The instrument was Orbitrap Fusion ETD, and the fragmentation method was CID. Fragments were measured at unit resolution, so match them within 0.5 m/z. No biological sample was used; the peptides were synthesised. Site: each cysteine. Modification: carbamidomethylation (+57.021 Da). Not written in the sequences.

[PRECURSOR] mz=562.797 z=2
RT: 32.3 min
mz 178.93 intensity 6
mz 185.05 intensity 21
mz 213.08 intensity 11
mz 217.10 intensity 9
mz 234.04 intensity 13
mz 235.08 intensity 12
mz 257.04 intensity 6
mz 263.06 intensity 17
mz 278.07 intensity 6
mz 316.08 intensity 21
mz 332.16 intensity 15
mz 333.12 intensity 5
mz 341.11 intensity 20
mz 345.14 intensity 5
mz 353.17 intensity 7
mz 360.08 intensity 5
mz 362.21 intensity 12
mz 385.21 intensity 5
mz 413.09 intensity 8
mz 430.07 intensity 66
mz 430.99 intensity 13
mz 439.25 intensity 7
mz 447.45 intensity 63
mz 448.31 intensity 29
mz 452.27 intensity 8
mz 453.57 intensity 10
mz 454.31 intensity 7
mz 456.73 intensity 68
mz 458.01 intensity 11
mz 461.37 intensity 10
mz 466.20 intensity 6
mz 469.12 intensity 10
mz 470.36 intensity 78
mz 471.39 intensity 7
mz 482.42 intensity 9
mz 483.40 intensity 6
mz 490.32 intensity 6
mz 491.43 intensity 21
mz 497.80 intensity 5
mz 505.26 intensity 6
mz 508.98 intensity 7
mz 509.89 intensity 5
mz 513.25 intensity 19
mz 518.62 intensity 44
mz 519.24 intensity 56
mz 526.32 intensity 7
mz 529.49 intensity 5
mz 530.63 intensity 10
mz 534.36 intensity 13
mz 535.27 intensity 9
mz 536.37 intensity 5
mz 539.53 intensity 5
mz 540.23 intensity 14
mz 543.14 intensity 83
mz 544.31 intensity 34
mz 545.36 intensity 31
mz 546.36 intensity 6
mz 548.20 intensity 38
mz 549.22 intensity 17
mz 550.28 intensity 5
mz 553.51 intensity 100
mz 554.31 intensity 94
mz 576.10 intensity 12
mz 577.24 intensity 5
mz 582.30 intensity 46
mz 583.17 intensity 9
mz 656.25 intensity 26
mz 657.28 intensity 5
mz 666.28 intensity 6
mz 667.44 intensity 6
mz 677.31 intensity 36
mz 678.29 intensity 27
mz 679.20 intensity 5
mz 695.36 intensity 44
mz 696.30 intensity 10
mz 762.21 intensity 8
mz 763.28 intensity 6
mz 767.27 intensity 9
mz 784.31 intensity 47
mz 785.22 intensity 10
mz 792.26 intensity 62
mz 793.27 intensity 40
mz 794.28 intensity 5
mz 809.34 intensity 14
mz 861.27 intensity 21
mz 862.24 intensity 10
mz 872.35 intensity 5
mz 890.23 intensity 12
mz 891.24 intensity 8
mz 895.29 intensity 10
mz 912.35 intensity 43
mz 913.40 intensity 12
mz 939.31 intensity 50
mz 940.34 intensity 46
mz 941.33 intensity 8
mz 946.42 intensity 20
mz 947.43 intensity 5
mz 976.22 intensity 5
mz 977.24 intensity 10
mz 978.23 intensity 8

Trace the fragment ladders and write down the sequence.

At charge 2+, a precursor m/z of 562.797 gives a neutral mass of 1123.579 Da.

y ions read from the C-terminal end; the starting point is water plus a proton (19.018):
y1 178.93: +159.91 = C(+57.02)
y2 316.08: +137.15 = H
y3 430.07: +113.99 = N
y4 543.14: +113.07 = L/I
y5 656.25: +113.11 = L/I
y6 784.31: +128.06 = K/Q
y7 912.35: +128.04 = K/Q
Remaining mass between the last y ion and MH+: 212.24 = perhaps D + P, or L/I + V (order unknown)

b ladder from the N-terminus, baseline proton = 1.007:
b2 213.08: +212.07 = perhaps D + P, or L/I + V (order unknown)
b3 341.11: +128.03 = K/Q
b4 469.12: +128.01 = K/Q
b5 582.30: +113.18 = L/I
b6 695.36: +113.06 = L/I
b7 809.34: +113.98 = N
b8 946.42: +137.08 = H
Mass difference, last b ion to MH+ minus H2O: 160.16 = C(+57.02)

What the steps support is [212.07 Da](K/Q)(K/Q)LLNHC; they leave the rest open. Read L as L or I.

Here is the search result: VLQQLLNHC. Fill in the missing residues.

212.07: VL, 212.152 by calculation
Peptide mass: 1123.581 Da (calculated).

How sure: 99%
Marked peaks:
ion	m/z
y1	178.93
a2	185.05
b2	213.08
y2	316.08
b3	341.11
y3-17	413.09
y3	430.07
y3+i	430.99
b4-17	452.27
y7(2+)	456.73
b4	469.12
y8(2+)	513.25
y4	543.14
y4+i	544.31
precursor-18(2+)	553.51
b5	582.30
b5+i	583.17
y5	656.25
y5+i	657.28
b6	695.36
b6+i	696.30
y6-17	767.27
y6	784.31
y6+i	785.22
b7	809.34
y7-17	895.29
y7	912.35
y7+i	913.40
b8	946.42
b8+i	947.43